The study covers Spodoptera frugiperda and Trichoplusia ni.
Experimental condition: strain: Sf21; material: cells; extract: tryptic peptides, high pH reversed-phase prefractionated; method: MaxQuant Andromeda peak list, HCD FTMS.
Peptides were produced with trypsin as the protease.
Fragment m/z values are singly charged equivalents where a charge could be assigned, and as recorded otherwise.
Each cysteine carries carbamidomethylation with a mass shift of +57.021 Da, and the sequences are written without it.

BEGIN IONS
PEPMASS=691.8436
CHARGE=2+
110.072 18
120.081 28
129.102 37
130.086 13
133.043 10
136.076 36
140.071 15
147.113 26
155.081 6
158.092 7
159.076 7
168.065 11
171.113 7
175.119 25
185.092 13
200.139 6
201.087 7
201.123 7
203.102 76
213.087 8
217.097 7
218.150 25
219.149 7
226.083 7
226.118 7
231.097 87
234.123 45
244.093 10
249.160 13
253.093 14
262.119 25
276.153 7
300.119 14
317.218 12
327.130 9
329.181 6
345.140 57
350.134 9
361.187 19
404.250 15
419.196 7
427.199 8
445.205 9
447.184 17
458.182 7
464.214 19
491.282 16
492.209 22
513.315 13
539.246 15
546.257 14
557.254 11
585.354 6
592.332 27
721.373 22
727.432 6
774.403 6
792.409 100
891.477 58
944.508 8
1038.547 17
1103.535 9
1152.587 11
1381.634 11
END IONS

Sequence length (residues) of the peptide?
Its length is 13 residues.

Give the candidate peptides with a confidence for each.
TENFVAETSSVAK (very high, 99%)

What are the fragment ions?
120.081 Imm-F, 129.102 y1-H2O, 130.086 y1-NH3, 147.113 y1, 171.113 VA internal, 200.139 y2-H2O, 201.087 AE internal, 201.123 y2-NH3, 203.102 a2, 213.087 b2-H2O, 218.150 y2, 226.083 EN-H2O internal, 231.097 b2, 234.123 NF-CO internal, 244.093 EN internal, 262.119 NF internal, 317.218 y3, 327.130 b3-H2O, 345.140 b3, 361.187 y7++, 404.250 y4, 464.214 a4, 491.282 y5, 492.209 b4, 592.332 y6, 721.373 y7, 774.403 y8-H2O, 792.409 y8, 891.477 y9, 1038.547 y10, 1152.587 y11

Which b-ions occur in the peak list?
b2, b3 and b4.

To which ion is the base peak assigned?
The ion y8 gives the peak at m/z 792.409; it corresponds to the last 8 residues (AETSSVAK), charge 1+.